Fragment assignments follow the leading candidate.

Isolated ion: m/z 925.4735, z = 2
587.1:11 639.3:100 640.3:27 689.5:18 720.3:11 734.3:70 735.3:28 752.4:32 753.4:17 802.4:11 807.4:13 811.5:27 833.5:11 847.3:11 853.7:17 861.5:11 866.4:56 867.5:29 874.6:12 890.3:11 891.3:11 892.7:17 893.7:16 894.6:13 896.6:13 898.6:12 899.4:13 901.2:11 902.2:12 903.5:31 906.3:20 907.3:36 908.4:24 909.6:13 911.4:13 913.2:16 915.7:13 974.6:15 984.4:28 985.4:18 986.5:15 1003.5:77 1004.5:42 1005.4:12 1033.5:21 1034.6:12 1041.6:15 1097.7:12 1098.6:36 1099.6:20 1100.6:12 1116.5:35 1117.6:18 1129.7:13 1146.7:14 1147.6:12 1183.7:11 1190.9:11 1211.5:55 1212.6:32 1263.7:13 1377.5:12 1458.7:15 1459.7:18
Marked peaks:
m/z 639.3: y5
m/z 640.3: y5 13C
m/z 689.5: y11 2+
m/z 734.3: b6
m/z 752.4: y6
m/z 753.4: y6 13C
m/z 866.4: y7
m/z 867.5: y7 13C
m/z 1003.5: y8
m/z 1004.5: y8 13C
m/z 1098.6: b9
m/z 1116.5: y9
m/z 1117.6: y9 13C
m/z 1211.5: b10
m/z 1212.6: b10 13C
m/z 1263.7: y10
Shortlist: {"[-17.0265]-QTFINFLHNLPFYGR": 0.90}
PTMs: cyclisation to pyroglutamate on the N-terminus | Calculated monoisotopic mass: 1848.9311 Da | Explained intensity: 47% | Bonds covered: 7 of 14 | Observed mass: 1848.932 Da | Order not shown by the fragments: Q1-I4, P11-R15

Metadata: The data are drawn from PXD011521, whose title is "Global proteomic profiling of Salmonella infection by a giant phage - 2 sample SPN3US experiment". Cleavage enzyme: trypsin. Instrument of acquisition: LTQ Orbitrap Velos. Expect fragment mass errors of up to 0.5 m/z.